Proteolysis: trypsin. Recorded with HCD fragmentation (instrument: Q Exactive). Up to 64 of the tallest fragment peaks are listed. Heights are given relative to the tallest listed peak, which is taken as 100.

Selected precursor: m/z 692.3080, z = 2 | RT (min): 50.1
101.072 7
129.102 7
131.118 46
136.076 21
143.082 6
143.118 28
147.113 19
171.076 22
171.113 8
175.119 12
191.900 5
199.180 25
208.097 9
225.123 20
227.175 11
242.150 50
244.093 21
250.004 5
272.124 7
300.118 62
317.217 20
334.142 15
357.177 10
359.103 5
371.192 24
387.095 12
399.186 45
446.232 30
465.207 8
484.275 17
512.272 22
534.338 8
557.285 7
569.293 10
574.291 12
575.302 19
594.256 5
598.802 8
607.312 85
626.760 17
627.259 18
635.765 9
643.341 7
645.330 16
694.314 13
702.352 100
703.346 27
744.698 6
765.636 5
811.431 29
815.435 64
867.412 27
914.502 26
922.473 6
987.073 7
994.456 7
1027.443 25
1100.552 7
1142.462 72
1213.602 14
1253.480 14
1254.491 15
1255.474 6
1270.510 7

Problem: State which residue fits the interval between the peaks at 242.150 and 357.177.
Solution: For a gap of 115.027, the match is aspartate (D), with residue mass 115.027.

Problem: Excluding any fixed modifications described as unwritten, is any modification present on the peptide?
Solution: Yes. Modification entry: carbamidomethylation on C4.

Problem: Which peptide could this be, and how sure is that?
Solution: IQDC[Carbamidomethyl]YEEEGLK
Probability correct: 99%

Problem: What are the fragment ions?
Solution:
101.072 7 immonium Q
129.102 7 y1-18
131.118 46 ?
136.076 21 immonium Y
143.082 6 ?
143.118 28 ?
147.113 19 y1
171.076 22 ?
171.113 8 ?
175.119 12 ?
191.900 5 ?
199.180 25 ?
208.097 9 ?
225.123 20 b2-17
227.175 11 ?
242.150 50 b2
244.093 21 ?
250.004 5 ?
272.124 7 ?
300.118 62 ?
317.217 20 y3
334.142 15 ?
357.177 10 b3
359.103 5 ?
371.192 24 ?
387.095 12 ?
399.186 45 ?
446.232 30 ?
465.207 8 ?
484.275 17 ?
512.272 22 ?
534.338 8 ?
557.285 7 ?
569.293 10 ?
574.291 12 ?
575.302 19 y5
594.256 5 ?
598.802 8 ?
607.312 85 ?
626.760 17 y10-18^2
627.259 18 y10-18^2 iso1
635.765 9 y10^2
643.341 7 ?
645.330 16 ?
694.314 13 ?
702.352 100 ?
703.346 27 ?
744.698 6 ?
765.636 5 ?
811.431 29 ?
815.435 64 ?
867.412 27 y7
914.502 26 ?
922.473 6 ?
987.073 7 ?
994.456 7 ?
1027.443 25 y8
1100.552 7 ?
1142.462 72 y9
1213.602 14 ?
1253.480 14 ?
1254.491 15 ?
1255.474 6 ?
1270.510 7 ?

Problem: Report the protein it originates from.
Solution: Secretoglobin family 2B member 2 (Scgb2b2, Q6UGQ3), residues 62 to 72.

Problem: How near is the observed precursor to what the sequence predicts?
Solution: The calculated value is m/z 692.3085, and the resulting error is -0.7 ppm.